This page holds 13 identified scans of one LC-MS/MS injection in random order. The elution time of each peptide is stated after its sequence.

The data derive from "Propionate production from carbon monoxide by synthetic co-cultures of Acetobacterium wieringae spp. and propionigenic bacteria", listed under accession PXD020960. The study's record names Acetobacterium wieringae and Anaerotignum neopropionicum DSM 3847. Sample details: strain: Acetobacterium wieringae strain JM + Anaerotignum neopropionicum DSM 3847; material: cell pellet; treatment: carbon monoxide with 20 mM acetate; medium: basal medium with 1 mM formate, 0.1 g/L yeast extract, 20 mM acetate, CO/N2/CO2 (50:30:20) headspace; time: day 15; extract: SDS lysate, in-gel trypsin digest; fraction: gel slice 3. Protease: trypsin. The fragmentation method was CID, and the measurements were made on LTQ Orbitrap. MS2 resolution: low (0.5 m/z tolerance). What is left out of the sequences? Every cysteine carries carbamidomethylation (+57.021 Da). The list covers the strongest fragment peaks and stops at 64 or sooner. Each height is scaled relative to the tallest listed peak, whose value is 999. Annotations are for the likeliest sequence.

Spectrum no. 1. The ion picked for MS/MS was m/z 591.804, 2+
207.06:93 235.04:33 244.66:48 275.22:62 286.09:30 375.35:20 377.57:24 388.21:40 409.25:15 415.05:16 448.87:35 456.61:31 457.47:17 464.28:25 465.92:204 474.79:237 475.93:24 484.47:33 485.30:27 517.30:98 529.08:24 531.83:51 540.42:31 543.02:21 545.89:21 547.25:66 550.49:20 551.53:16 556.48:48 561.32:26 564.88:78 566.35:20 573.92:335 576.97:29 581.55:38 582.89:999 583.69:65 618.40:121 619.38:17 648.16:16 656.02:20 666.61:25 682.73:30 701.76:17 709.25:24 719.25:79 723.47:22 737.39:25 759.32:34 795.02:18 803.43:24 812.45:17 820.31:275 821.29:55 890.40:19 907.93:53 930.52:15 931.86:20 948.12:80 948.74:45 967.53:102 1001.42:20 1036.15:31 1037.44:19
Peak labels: y3 = 275.22; y4 = 388.21; y5 = 517.30; y6 = 618.40; y7 = 719.25; y8 = 820.31; y9 2+ = 474.79; b2 = 235.04; b4 = 464.28; y8-NH3 = 803.43; y9-H2O 2+ = 465.92; b8-H2O = 890.40; a2 = 207.06; p-H2O 2+ = 582.89; y6 isotope = 619.38; y8 isotope = 821.29
Plausible peptides:
1. AYQTTTEIGAK (99%)
Elution time: 16.1 minutes

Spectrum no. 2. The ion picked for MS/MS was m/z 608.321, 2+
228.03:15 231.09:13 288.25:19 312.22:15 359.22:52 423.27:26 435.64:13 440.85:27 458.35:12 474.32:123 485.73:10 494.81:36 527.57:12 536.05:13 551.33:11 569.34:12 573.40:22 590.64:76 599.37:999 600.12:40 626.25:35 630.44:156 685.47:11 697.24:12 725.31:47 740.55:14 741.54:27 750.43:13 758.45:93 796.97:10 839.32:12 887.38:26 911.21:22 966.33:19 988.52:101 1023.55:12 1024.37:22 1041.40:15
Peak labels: y2 = 288.25; y3 = 359.22; y4 = 474.32; y5 = 573.40; y6 = 630.44; y7 = 758.45; y8 = 887.38; y9 = 988.52; y9 2+ = 494.81; y7-NH3 = 741.54; b6-NH3 = 626.25; b7-NH3 = 725.31; b10-NH3 = 1024.37; p-H2O 2+ = 599.37
Plausible peptides:
1. QVTEQGVDAIR (99%)
Elution time: 19.5 minutes

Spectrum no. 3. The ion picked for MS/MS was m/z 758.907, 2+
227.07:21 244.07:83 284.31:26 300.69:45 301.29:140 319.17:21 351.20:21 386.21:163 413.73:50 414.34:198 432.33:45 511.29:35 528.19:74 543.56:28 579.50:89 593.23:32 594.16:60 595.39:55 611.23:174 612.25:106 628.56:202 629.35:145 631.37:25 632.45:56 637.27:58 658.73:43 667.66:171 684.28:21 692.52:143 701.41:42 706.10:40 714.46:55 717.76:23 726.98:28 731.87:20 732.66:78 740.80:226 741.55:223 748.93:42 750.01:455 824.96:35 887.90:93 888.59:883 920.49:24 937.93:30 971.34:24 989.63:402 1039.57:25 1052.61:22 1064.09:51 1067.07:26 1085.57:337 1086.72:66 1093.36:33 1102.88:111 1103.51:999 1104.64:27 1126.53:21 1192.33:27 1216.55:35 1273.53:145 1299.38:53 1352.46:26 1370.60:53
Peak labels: y3 = 319.17; y4 = 432.33; y5 = 579.50; y6 = 692.52; y8 = 888.59; y9 = 989.63; y10 = 1103.51; y12 = 1273.53; y13 2+ = 701.41; b2 = 244.07; b3 = 301.29; b4 = 414.34; b5 = 528.19; b10 = 1085.57; b13 = 1370.60; y12-H2O 2+ = 628.56; b2-NH3 = 227.07; b3-NH3 = 284.31; b5-NH3 = 511.29; b6-H2O = 611.23; b9-H2O = 920.49; a4 = 386.21; p-H2O 2+ = 750.01; y10 isotope = 1104.64
Plausible peptides:
1. DQGINTPVLM(+15.99)LTAK (99%)
Elution time: 34.2 minutes

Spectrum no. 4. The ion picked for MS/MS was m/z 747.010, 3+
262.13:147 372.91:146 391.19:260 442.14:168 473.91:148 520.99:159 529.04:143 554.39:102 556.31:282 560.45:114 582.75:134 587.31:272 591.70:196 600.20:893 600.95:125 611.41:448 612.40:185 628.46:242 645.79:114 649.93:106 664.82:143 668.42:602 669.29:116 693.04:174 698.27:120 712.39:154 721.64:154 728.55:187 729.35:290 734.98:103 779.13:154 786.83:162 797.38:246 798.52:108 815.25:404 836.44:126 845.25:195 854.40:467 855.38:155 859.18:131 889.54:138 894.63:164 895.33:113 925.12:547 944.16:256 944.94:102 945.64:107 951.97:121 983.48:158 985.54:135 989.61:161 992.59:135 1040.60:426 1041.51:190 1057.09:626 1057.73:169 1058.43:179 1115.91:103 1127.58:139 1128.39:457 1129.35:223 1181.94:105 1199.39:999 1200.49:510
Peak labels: y2 = 262.13; y3 = 391.19; y4 = 554.39; y5 = 611.41; y6 = 668.42; y7 = 797.38; y8 = 854.40; y9 = 983.48; y10 = 1040.60; b6 = 587.31; b8 = 845.25; b10 = 1057.73; b11 = 1128.39; b12 = 1199.39; b12 2+ = 600.20; b17 2+ = 815.25; b19 2+ = 925.12; b20 2+ = 989.61; y8-H2O = 836.44; y12 2+ or b12-H2O 2+ = 591.70; b7-H2O or y14 2+ = 698.27; y5 isotope = 612.40; y6 isotope = 669.29; y7 isotope = 798.52; y8 isotope = 855.38; y10 isotope = 1041.51; b11 isotope = 1129.35; b12 isotope = 1200.49
Plausible peptides:
1. AGMDVLEEVLAAGEGEGGYEDK (99%)
Elution time: 53.0 minutes

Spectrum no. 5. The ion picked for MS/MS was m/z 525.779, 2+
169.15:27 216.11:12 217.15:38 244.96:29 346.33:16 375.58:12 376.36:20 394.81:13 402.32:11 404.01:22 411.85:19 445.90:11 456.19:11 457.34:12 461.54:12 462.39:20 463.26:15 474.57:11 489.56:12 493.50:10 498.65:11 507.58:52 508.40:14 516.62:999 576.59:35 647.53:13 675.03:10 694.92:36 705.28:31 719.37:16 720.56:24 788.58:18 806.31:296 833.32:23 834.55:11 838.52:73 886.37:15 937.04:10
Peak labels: y3 = 376.36; y5 = 576.59; y6 = 705.28; y7 = 806.31; y7 2+ = 404.01; a2 = 217.15; p-H2O 2+ = 516.62
Plausible peptides:
1. LMTESIQTK (99%)
Elution time: 18.8 minutes

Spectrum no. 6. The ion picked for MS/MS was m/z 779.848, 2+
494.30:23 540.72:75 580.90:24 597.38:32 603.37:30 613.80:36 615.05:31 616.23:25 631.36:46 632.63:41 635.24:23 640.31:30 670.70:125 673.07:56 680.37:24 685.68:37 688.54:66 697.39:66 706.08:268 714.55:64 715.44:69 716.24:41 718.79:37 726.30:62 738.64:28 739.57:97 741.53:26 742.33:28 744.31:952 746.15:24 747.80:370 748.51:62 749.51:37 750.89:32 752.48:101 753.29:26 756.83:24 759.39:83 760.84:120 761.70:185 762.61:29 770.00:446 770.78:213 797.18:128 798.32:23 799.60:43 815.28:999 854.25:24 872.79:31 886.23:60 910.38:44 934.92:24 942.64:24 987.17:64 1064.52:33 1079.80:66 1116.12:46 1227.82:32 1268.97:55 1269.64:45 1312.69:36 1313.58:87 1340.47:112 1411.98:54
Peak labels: y7 = 744.31; y8 = 815.28; y9 = 886.23; b6 = 673.07; b12 = 1269.64; b13 = 1340.47; b8-H2O or y8-H2O = 797.18
Plausible peptides:
1. QGEQETAAPEEVAAE (99%)
Elution time: 19.0 minutes

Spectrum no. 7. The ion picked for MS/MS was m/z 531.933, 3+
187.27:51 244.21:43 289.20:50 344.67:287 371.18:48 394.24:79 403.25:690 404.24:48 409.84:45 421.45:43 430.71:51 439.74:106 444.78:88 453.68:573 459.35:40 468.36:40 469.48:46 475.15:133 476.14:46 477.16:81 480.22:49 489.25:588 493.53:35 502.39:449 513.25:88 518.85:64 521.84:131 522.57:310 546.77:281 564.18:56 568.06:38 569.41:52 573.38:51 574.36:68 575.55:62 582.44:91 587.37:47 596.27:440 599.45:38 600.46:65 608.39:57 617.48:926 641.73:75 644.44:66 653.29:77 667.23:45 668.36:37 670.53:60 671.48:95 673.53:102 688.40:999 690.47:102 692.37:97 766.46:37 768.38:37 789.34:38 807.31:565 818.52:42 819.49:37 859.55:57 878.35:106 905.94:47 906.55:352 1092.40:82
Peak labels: y2 = 289.20; y3 = 403.25; y4 = 502.39; y5 = 617.48; y6 = 688.40; y6 2+ = 344.67; y7 2+ = 394.24; y12 2+ = 690.47; b7 = 807.31; b8 = 906.55; b8 2+ = 453.68; b9 2+ = 489.25; b10 = 1092.40; b10 2+ = 546.77; b11 2+ = 596.27; b12 2+ = 653.29; y5-H2O = 599.45; y6-NH3 = 671.48; b8-H2O 2+ = 444.78; a2 = 187.27
Plausible peptides:
1. TIKDADYVADVNNR (99%)
Elution time: 20.6 minutes

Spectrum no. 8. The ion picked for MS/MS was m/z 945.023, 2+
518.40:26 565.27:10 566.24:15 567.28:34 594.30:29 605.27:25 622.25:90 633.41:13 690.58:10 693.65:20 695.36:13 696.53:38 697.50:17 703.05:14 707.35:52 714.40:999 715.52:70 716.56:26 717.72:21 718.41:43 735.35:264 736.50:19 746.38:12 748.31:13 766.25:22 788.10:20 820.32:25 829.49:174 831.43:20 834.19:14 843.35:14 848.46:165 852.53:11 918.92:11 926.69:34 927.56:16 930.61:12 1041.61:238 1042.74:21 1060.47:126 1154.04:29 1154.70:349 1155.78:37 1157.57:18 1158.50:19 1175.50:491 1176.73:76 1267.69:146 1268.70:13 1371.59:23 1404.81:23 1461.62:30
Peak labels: y6 = 518.40; y8 = 714.40; y9 = 829.49; y11 = 1041.61; y12 = 1154.70; y13 = 1267.69; y14 = 1404.81; y15 = 1461.62; y16 2+ = 788.10; b6 = 622.25; b7 = 735.35; b8 = 848.46; b10 = 1060.47; b11 = 1175.50; b13 = 1371.59; y8-H2O = 696.53; b6-NH3 = 605.27; b7-NH3 = 718.41; a6 = 594.30; a7 = 707.35; a8 = 820.32; y8-H2O isotope = 697.50; y8 isotope = 715.52; b7 isotope = 736.50; y12 isotope = 1155.78; y13 isotope = 1268.70
Plausible peptides:
1. ANELGHIIVLDPVGAGASR (99%)
Elution time: 37.8 minutes

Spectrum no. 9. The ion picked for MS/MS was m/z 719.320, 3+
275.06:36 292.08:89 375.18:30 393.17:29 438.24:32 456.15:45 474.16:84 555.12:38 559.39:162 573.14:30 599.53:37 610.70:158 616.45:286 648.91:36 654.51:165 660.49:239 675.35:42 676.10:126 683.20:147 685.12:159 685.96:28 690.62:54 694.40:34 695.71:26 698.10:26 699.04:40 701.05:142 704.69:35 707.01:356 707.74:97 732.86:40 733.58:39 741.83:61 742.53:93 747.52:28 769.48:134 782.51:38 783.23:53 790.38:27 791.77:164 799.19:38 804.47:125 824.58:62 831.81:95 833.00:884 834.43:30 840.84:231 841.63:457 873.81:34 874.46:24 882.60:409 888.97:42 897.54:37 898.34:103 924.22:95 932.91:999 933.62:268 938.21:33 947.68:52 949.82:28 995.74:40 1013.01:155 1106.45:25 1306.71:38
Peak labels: y5 = 559.39; y7 = 769.48; y13 2+ = 690.62; y14 2+ = 747.52; y15 2+ = 804.47; y16 2+ = 833.00; y17 2+ = 882.60; y18 2+ = 932.91; y19 2+ = 1013.01; y19 3+ = 676.10; b2 = 292.08; b3 = 393.17; b13 2+ = 694.40; y6-H2O = 654.51; y18-H2O 2+ = 924.22; b3-H2O = 375.18; b4-H2O = 474.16
Plausible peptides:
1. MCTVGNNANHGCAPIPEEGK (99%)
Elution time: 18.1 minutes

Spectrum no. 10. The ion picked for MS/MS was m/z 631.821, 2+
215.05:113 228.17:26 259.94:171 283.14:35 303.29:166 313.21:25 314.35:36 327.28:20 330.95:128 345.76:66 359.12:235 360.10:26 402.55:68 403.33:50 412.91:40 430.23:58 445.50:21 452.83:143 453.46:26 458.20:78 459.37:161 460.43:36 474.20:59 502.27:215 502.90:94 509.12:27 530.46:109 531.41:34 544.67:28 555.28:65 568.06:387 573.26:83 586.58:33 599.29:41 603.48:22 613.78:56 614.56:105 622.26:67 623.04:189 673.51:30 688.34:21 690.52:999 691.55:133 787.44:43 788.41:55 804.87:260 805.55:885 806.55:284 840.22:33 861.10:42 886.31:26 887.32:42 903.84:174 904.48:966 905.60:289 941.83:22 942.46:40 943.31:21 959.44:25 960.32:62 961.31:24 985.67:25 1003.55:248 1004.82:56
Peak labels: y2 = 303.29; y4 = 459.37; y5 = 530.46; y6 = 690.52; y7 = 805.55; y8 = 904.48; y8 2+ = 452.83; y9 = 1003.55; y9 2+ = 502.27; y10 2+ = 568.06; b3 = 259.94; b4 = 359.12; b5 = 458.20; b6 = 573.26; b10 = 960.32; y7-NH3 = 788.41; y9-H2O = 985.67; b6-H2O = 555.28; b10-H2O = 942.46; a5 = 430.23; p-H2O 2+ = 623.04; b4 isotope = 360.10; y4 isotope = 460.43; y5 isotope = 531.41; y6 isotope = 691.55; y7 isotope = 806.55; y8 isotope = 905.60; b10-H2O isotope = 943.31; b10 isotope = 961.31
Plausible peptides:
1. GAMVVDCAGVKR (99%)
Elution time: 17.6 minutes

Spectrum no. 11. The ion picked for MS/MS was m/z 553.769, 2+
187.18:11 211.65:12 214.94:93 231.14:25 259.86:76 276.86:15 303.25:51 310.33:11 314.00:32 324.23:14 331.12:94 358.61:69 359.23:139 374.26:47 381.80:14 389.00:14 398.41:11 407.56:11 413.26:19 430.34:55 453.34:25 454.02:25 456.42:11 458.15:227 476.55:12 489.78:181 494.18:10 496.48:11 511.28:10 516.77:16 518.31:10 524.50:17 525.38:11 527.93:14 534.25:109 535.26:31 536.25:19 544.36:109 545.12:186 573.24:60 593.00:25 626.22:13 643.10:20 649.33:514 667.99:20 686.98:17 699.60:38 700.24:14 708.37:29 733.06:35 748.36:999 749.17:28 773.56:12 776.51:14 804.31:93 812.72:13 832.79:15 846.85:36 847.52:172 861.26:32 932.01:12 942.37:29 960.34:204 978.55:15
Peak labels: y3 = 303.25; y4 = 374.26; y5 = 534.25; y6 = 649.33; y7 = 748.36; y8 = 847.52; y9 2+ = 489.78; b4 = 359.23; b5 = 458.15; b6 = 573.24; b8 = 804.31; b9 = 861.26; b10 = 960.34; b10-H2O = 942.37; a4 = 331.12; a5 = 430.34; y5 isotope = 535.26; y7 isotope = 749.17
Plausible peptides:
1. GAMVVDCAGVK (99%)
Elution time: 20.5 minutes

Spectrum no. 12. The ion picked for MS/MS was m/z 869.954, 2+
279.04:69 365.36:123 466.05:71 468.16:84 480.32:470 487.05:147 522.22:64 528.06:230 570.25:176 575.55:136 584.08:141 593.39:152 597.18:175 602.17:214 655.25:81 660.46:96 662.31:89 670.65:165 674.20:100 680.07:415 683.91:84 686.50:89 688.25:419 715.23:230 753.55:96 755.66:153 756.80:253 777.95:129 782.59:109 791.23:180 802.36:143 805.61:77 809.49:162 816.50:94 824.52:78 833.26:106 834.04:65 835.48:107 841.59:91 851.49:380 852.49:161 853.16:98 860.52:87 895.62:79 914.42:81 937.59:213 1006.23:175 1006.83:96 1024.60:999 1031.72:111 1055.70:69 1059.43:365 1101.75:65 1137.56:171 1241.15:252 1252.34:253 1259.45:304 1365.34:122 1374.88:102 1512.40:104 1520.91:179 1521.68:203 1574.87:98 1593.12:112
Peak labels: y4 = 480.32; y5 = 593.39; y6 = 680.07; y7 = 809.49; y9 = 1024.60; y10 = 1137.56; y11 = 1252.34; y12 = 1365.34; y13 = 1512.40; y13 2+ = 756.80; b4 = 487.05; b5 = 602.17; b6 = 715.23; b7 = 802.36; b9 = 1059.43; b11 = 1259.45; b13 = 1521.68; y6-H2O = 662.31; y7-H2O = 791.23; b5-H2O = 584.08
Plausible peptides:
1. IIFLDISQESLDM(+15.99)AK (99%)
Elution time: 44.8 minutes

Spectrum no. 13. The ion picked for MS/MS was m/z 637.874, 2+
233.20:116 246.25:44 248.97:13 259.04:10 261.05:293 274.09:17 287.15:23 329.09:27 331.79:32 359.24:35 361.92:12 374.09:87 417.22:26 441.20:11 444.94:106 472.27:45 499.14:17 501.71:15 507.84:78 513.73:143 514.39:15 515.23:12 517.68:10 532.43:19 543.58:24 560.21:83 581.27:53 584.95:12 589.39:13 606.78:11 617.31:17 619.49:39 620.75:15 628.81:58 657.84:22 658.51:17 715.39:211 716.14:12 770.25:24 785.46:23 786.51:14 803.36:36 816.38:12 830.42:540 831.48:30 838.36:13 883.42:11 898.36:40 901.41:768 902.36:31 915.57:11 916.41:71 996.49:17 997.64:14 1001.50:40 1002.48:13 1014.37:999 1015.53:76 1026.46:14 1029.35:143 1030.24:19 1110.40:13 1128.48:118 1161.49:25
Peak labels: y2 = 246.25; y3 = 359.24; y4 = 472.27; y7 = 715.39; y8 = 830.42; y9 = 901.41; y10 = 1014.37; y10 2+ = 507.84; y11 = 1161.49; y11 2+ = 581.27; b2 = 261.05; b3 = 374.09; b4 = 444.94; b5 = 560.21; b8 = 803.36; b9 = 916.41; b10 = 1029.35; b11 = 1128.48; b8-H2O = 785.46; b9-H2O = 898.36; a2 = 233.20; a4 = 417.22; a10 = 1001.50; p-H2O 2+ = 628.81; b8-H2O isotope = 786.51; y8 isotope = 831.48; y9 isotope = 902.36; y10 isotope = 1015.53; b10 isotope = 1030.24
Plausible peptides:
1. IFLADGDALIVK (99%)
Elution time: 40.5 minutes